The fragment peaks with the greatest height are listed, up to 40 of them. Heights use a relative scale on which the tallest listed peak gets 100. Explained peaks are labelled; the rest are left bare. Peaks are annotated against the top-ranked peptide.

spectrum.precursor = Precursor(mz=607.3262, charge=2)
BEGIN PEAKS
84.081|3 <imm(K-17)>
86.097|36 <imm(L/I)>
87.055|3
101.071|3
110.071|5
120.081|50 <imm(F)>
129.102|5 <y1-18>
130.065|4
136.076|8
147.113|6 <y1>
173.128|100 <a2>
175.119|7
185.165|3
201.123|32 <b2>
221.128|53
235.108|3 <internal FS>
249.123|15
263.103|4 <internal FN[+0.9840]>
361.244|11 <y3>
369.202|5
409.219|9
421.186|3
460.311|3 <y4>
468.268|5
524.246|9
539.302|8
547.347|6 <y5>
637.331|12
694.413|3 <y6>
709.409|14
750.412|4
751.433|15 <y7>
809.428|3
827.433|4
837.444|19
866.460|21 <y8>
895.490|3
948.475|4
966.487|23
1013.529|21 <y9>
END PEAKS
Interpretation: SIFN[+0.9840]GFSVTLK (very strong)
PTMs: deamidation on N4
Elemental formula: C57H88N12O17
Calculated monoisotopic mass: 1212.6390 Da
From protein: Solute carrier family 25 member 3 (SLC25A3, P12234)
Residues: 102-112
Taxon: Bos taurus
Order not shown by the fragments: S1-I2, T9-L10

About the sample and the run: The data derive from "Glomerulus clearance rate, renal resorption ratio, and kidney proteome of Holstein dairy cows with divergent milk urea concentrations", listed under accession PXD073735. Taxon: Bos taurus. Conditions of this sample: strain: German Holstein; material: kidney cortex and medulla; medium: total mixed ration, 15% crude protein. Digest: trypsin. Run on Q Exactive HF.